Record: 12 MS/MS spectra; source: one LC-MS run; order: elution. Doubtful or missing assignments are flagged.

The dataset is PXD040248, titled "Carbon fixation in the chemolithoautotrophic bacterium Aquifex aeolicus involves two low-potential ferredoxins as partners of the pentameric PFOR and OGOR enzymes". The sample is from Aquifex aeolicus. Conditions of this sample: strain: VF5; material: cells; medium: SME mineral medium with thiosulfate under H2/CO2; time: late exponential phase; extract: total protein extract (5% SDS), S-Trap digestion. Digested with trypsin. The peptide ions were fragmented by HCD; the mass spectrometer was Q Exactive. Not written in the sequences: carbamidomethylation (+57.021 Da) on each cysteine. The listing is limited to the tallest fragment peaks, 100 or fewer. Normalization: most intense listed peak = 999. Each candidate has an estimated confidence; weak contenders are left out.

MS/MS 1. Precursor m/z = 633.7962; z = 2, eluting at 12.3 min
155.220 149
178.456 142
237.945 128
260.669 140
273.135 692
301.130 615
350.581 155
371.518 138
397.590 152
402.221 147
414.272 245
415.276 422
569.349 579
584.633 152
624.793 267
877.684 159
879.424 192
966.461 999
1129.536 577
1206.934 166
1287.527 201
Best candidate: unknown

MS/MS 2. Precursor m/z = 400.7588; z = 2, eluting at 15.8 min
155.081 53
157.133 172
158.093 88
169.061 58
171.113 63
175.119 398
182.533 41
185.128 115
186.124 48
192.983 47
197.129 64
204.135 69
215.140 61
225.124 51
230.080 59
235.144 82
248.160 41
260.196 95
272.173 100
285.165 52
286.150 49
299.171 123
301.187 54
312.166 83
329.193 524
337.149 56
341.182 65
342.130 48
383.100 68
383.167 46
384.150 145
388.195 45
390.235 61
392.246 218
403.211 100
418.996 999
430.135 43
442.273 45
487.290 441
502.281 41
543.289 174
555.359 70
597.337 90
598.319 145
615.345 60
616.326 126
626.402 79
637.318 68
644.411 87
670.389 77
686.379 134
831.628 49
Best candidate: RVSVIAR
Probability correct: 0.50
Could also be: anything else [0.50]
Identified fragments:
| m/z | ion |
|---|---|
| 158.093 | y1-NH3 |
| 175.119 | y1 |
| 392.246 | precursor-NH3++ |
| 442.273 | b4 |
| 555.359 | b5 |
| 626.402 | b6 |
| 644.411 | y6 |

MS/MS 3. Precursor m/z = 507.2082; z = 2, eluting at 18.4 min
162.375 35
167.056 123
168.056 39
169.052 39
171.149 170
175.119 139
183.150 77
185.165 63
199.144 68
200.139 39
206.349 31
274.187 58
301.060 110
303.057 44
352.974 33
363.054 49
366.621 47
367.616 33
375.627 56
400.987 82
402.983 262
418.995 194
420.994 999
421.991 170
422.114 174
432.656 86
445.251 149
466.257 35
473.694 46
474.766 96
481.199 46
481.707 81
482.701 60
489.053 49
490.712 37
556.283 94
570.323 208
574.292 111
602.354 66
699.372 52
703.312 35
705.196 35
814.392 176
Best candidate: no reliable match

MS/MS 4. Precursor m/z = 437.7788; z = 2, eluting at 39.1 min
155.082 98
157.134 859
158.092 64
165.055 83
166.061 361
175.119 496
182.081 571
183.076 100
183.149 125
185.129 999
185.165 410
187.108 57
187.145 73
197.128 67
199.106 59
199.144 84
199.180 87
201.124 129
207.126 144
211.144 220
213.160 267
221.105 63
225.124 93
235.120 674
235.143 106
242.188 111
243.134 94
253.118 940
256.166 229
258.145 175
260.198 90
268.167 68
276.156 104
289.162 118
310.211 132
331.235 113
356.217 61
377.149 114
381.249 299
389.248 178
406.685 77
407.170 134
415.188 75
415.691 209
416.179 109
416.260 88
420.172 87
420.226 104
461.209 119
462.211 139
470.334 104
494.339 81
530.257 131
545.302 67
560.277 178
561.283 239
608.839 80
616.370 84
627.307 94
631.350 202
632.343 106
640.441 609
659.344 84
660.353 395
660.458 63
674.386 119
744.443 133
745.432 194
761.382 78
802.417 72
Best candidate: no reliable match

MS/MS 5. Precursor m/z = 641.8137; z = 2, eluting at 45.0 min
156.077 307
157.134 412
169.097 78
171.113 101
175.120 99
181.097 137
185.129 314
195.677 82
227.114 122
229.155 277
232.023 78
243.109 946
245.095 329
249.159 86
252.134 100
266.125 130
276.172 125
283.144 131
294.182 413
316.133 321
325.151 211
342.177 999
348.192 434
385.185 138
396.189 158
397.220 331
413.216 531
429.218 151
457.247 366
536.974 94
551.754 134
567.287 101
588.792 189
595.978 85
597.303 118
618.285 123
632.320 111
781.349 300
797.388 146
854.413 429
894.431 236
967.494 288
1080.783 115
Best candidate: no confident match

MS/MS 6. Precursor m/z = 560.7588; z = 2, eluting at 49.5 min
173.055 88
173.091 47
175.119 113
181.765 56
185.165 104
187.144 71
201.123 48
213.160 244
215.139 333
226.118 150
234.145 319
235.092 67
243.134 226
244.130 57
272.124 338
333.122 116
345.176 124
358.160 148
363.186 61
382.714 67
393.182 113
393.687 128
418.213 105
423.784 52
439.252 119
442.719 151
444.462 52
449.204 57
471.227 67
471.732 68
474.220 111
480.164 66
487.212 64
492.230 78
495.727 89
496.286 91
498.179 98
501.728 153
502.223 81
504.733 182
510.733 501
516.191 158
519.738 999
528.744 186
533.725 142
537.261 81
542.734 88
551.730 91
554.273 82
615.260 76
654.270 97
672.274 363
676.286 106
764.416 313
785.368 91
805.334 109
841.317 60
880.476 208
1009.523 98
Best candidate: unidentified

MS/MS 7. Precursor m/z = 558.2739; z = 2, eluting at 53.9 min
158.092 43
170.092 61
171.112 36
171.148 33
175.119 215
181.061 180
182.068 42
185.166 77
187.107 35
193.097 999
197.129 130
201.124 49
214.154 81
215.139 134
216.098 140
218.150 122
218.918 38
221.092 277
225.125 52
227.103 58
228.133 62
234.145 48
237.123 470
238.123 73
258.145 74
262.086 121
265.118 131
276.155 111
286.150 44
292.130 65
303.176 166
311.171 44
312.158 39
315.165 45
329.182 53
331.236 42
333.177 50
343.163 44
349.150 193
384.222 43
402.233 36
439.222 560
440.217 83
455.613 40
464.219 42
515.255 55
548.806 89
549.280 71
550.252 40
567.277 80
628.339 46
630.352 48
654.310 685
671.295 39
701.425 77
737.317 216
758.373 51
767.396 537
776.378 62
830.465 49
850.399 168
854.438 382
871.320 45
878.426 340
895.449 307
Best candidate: none found

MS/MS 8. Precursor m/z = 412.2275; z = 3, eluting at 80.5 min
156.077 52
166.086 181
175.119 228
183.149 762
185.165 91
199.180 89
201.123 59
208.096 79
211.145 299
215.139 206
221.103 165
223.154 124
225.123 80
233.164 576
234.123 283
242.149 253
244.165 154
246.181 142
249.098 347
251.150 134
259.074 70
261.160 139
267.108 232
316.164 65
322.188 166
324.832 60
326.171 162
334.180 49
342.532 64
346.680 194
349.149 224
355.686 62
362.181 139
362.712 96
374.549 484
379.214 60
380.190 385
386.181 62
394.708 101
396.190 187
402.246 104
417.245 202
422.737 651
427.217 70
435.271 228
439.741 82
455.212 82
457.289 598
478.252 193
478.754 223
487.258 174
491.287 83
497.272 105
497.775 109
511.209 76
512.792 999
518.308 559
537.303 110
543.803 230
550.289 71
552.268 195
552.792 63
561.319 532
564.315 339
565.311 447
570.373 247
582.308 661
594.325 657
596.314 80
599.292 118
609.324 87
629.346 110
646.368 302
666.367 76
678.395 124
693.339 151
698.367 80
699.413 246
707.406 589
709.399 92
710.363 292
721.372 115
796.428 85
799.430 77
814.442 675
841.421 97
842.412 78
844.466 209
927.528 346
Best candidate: no confident match
A peptide near this m/z would explain some peaks: LPPLDELGRPK (3+), giving b2 211.145, y2 244.165, y4 457.289, y5 570.373, y6 699.413, y7 814.442, y8 927.528

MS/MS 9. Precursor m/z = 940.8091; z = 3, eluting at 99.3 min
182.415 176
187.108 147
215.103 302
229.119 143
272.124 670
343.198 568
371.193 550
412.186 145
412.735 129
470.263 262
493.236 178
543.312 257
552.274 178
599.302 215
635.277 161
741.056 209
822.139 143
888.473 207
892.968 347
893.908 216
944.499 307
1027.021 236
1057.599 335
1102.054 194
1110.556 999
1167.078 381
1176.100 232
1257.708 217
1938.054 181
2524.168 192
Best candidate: unassigned
A peptide near this m/z would explain some peaks: DVGVVEPANYNSSTQTVISGEKPAVEK (3+), giving b2 215.103, b3 272.124, b4 371.193, b5 470.263, y5 543.312, b6 599.302, y9 944.499, y12 1257.708

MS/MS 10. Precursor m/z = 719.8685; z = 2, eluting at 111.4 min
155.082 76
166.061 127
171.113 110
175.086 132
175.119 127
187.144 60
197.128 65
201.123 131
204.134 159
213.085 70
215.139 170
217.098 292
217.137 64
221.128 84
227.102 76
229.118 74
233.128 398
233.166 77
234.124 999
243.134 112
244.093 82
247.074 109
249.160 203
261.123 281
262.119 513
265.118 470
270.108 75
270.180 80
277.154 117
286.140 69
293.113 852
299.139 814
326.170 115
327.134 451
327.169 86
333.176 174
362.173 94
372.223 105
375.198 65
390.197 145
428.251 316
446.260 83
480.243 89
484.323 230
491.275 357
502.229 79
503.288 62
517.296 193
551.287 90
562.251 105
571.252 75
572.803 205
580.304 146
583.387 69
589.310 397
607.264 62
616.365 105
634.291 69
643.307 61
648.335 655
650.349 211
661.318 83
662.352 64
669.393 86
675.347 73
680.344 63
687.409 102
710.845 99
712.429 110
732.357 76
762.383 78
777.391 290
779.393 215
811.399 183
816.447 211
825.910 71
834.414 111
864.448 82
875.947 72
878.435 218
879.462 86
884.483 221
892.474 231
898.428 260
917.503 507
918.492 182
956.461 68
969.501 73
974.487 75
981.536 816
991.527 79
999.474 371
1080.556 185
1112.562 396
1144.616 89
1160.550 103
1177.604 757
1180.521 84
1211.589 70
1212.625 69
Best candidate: none found

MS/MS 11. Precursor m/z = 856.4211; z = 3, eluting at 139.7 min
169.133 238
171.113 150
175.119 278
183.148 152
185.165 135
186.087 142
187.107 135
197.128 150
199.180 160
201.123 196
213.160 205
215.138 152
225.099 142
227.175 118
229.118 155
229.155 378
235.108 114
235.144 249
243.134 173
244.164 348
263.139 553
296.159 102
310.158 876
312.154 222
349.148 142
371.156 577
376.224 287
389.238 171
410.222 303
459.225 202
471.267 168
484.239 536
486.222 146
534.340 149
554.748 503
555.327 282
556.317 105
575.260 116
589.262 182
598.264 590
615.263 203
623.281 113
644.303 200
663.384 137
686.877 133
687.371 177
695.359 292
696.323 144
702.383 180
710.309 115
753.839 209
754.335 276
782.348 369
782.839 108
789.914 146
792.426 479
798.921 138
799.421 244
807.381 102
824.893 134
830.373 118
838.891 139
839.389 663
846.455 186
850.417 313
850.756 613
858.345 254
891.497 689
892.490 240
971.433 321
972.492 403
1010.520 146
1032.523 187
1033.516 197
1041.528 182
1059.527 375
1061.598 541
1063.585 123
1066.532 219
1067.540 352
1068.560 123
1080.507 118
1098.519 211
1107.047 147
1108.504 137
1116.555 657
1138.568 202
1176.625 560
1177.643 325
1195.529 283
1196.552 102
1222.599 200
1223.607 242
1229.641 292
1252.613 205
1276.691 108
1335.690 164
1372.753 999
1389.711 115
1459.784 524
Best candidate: no peptide assigned

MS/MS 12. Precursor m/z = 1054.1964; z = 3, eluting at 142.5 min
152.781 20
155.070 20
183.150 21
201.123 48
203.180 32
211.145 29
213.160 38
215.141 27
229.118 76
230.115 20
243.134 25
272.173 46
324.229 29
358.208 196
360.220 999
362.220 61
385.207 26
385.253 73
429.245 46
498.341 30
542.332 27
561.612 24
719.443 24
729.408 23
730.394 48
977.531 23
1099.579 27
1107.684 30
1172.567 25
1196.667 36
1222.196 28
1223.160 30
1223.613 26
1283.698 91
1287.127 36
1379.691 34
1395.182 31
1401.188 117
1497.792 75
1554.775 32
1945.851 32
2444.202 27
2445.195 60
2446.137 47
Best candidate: no peptide assigned